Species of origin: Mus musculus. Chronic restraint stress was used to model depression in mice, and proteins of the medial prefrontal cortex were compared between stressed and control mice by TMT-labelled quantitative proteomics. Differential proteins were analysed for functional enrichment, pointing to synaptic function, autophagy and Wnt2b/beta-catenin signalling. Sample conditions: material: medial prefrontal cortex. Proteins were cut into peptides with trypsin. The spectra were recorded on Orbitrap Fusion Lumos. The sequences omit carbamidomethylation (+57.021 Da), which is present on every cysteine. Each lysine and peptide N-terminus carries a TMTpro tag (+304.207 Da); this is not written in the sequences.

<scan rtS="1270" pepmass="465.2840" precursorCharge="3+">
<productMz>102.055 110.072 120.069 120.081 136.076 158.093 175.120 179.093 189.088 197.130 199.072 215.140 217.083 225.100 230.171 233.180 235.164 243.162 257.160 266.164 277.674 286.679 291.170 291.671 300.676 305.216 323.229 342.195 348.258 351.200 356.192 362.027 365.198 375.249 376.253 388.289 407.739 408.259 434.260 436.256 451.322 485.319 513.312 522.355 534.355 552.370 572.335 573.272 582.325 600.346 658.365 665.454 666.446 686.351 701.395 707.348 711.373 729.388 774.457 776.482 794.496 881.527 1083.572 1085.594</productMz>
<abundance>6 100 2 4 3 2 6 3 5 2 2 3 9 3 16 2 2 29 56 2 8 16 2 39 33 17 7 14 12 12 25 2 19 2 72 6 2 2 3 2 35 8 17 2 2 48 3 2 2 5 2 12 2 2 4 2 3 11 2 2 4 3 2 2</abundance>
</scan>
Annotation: Imm-E = 102.055, Imm-H = 110.072, internal SE-CO = 189.088, internal IT-H2O = 197.130, internal SE-H2O = 199.072, internal IT = 215.140, internal SE = 217.083, internal HS = 225.100, b2++ = 257.160, b3-H2O++ = 291.671, b3++ = 300.676, intact tag = 305.216, a1 = 348.258, b4-H2O++ = 356.192, b4++ = 365.198, b1 = 376.253, y1 = 451.322, a2 = 485.319, b2 = 513.312, y2-H2O = 534.355, y2 = 552.370, b3 = 600.346, y3 = 665.454, a4 = 701.395, b4-H2O = 711.373, b4 = 729.388, y4-H2O = 776.482, y4 = 794.496, y5 = 881.527
Top candidate: AHSEITK, probability 99%
Formula: C49[13C]14H106N12[15N]4O18
Precursor error: +5.7 ppm
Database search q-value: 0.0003